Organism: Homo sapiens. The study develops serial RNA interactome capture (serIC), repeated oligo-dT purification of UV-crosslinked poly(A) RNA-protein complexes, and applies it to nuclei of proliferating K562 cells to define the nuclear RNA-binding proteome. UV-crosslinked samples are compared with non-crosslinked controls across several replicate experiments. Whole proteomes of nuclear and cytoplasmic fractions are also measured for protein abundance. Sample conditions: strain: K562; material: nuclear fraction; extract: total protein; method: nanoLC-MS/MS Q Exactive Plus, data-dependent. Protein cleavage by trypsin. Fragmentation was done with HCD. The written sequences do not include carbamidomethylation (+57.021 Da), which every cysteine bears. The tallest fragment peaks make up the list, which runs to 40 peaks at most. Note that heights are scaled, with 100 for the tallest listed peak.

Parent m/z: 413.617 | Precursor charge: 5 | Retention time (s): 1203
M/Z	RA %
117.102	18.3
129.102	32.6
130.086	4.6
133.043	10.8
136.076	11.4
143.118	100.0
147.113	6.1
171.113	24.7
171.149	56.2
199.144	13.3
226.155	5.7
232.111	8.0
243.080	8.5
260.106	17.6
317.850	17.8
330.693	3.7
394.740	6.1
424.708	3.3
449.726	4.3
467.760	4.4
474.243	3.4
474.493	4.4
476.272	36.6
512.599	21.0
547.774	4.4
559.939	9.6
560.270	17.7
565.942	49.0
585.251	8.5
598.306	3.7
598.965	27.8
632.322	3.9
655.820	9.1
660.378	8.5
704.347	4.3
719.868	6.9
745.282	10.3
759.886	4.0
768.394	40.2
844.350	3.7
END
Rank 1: AVVVCPKDEDYKQRTQK
Est. probability: 0.99
Modified residues: only the fixed ones | Matched intensity: 85% | Bonds covered: 11 of 16 | Protein: Heterogeneous nuclear ribonucleoprotein U (HNRNPU, Q00839) | Position in protein: 603-619 | Species: Homo sapiens | Measured neutral mass: 2063.049 Da | Stretches of unproven order: A1-V2, E9-D10, Q13-Q16
Fragment annotation: 129.102 -> y1-H2O, 130.086 -> y1-NH3, 133.043 -> immonium C(cam), 136.076 -> immonium Y, 143.118 -> a2, 147.113 -> y1, 171.113 -> b2, 171.149 -> internal VV-CO, 199.144 -> internal VV, 226.155 -> internal PK, 232.111 -> internal VC-CO, 260.106 -> internal VC, 317.850 -> y7+++, 330.693 -> y5++, 394.740 -> y6++, 467.760 -> y7-NH3++, 476.272 -> y7++, 512.599 -> y12+++, 565.942 -> y13+++, 585.251 -> internal PKDED, 598.306 -> y9++, 598.965 -> y14+++, 655.820 -> y10++, 660.378 -> y5, 719.868 -> y11++, 759.886 -> y12-NH3++, 768.394 -> y12++